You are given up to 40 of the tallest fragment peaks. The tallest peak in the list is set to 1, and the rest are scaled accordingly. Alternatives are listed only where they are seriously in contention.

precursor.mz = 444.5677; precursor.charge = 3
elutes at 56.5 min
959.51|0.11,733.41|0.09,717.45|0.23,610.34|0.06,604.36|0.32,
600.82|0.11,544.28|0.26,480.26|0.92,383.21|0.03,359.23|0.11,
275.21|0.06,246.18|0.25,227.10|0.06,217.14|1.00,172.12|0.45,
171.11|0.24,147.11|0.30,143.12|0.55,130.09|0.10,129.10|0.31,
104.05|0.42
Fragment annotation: 147.11 y1 | 246.18 y2 | 733.41 y6 | 959.51 y8 | 480.26 y8²⁺ | 544.28 y10²⁺ | 600.82 y11²⁺ | 129.10 y1-H2O | 130.09 y1-NH3 | 217.14 a2 | 143.12 internal-IG-CO | 171.11 internal-IG | 227.10 internal-PE | 104.05 immonium M
Call: MIGAPEKETEVK
Estimated confidence: secure, 99%
Formula: C57H98N14O20S; Intensity explained: 79%; Backbone bonds with an ion: 6 of 11; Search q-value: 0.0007; From protein: Azurin (PP_4870, Q88DF5); Location: 106-117; Taxon: Pseudomonas putida; Neutral mass: 1330.681 Da; Residues the ladder does not order: G3-A4, P5-E6, K7-E10

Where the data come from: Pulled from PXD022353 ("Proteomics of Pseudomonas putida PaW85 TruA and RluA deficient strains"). Source organism: Pseudomonas putida KT2440. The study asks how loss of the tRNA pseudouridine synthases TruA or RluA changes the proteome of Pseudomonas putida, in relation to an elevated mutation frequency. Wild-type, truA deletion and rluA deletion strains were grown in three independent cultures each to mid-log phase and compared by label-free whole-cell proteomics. Experimental condition: strain: PaW85 (KT2440 isogenic); material: whole cells; genotype: truA deletion; medium: M9 glucose + casamino acids; time: mid-log phase. Enzymatic digestion was performed using trypsin. Source instrument: LTQ Orbitrap XL.